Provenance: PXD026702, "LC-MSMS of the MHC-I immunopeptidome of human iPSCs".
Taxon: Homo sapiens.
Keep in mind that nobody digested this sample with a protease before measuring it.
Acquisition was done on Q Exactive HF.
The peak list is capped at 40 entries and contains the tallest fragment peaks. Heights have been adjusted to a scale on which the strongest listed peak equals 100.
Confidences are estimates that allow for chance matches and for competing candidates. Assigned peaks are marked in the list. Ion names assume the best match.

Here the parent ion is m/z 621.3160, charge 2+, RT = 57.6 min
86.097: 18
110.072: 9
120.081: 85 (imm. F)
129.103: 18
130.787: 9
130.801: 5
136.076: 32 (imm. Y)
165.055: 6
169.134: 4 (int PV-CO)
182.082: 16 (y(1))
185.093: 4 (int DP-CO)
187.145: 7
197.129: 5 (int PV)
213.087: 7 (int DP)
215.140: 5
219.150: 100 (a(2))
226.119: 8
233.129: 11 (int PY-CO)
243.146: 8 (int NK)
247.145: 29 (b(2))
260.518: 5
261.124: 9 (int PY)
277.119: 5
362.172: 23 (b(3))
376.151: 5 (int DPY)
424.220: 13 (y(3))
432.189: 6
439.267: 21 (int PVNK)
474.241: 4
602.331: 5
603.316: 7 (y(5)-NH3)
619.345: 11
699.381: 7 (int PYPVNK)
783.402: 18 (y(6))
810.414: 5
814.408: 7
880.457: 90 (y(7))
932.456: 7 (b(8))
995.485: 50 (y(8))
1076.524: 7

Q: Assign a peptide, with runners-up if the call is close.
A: FVDPYPVNKY
Probability: 0.99

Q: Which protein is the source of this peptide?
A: Kelch-like protein 15 (KLHL15, Q96M94), residues 408 to 417.

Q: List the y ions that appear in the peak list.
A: y1, y3, y6, y7 and y8.

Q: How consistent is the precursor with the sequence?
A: theoretical_mz=621.3137; error=+3.7 ppm.